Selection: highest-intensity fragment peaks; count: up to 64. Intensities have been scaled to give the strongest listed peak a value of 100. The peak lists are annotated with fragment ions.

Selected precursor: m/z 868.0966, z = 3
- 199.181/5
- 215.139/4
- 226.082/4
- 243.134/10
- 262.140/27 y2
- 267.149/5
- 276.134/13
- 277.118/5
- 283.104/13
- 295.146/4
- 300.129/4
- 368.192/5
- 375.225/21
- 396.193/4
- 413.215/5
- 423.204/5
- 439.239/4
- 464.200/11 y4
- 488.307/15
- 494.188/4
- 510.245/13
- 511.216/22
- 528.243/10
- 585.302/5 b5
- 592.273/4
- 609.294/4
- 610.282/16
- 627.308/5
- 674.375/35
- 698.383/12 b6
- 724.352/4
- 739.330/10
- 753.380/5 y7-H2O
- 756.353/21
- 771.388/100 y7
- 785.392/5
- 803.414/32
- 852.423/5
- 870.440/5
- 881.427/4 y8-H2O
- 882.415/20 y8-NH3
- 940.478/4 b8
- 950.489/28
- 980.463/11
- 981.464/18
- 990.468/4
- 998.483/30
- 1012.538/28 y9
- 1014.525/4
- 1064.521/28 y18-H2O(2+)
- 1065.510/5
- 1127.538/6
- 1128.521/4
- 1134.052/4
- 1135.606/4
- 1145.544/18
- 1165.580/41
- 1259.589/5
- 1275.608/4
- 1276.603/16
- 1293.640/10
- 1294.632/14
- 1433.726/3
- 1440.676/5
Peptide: INTQQIQNFM(+15.99)ENIIQPPISDDK, 90%
Molecular formula: C112H180N30O39S
Precursor mass error: -2.5 ppm
Share of listed intensity explained: 31%
Bond coverage: 7 of 21
Protein: Cytotoxin associated protein A (cagA, Q60FQ9)
Organism: Helicobacter pylori
Order not fixed by the main ion series: I1-Q5, Q7-N8, F9-I13, I14-Q15, P16-I18, S19-D20, D21-K22

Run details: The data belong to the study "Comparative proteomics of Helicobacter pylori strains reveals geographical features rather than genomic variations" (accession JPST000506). Experimental condition: organism: Helicobacter pylori. Peptides were produced with trypsin as the protease.